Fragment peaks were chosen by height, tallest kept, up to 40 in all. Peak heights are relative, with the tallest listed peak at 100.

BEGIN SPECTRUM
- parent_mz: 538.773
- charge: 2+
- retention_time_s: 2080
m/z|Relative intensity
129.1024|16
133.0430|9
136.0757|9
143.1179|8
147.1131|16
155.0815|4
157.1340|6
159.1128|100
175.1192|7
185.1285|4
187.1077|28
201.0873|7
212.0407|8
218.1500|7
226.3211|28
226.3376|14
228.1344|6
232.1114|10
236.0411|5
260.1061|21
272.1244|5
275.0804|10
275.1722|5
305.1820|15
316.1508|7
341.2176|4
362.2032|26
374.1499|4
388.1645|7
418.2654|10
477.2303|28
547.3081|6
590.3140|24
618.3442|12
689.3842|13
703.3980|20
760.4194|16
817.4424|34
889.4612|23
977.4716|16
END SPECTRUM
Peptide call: VC(cam)NLIDSGAK - 99%
PTMs: carbamidomethylation on C2
Calculated monoisotopic mass: 1075.5332 Da
Explained intensity: 42%
Bonds covered: 9 of 9
Source protein: Methylmalonate-semialdehyde/malonate-semialdehyde dehydrogenase [acylating], mitochondrial (Aldh6a1, Q02253)
Species: Rattus norvegicus
Observed mass: 1075.531 Da
Order not fixed by the main ion series: none
Peak annotations:
- 129.1024: y1-H2O
- 133.0430: immonium C(cam)
- 147.1131: y1
- 218.1500: y2
- 232.1114: a2
- 260.1061: b2
- 275.1722: y3
- 316.1508: internal IDS
- 341.2176: internal NLI
- 362.2032: y4
- 374.1499: b3
- 388.1645: internal C(cam)NL
- 477.2303: y5
- 590.3140: y6
- 703.3980: y7
- 817.4424: y8
- 977.4716: y9

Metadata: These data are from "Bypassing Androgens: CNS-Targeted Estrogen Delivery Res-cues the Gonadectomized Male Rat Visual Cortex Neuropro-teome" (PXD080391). Origin (species): Rattus norvegicus. Digestion enzyme: trypsin. The instrument used was Orbitrap Exploris 480.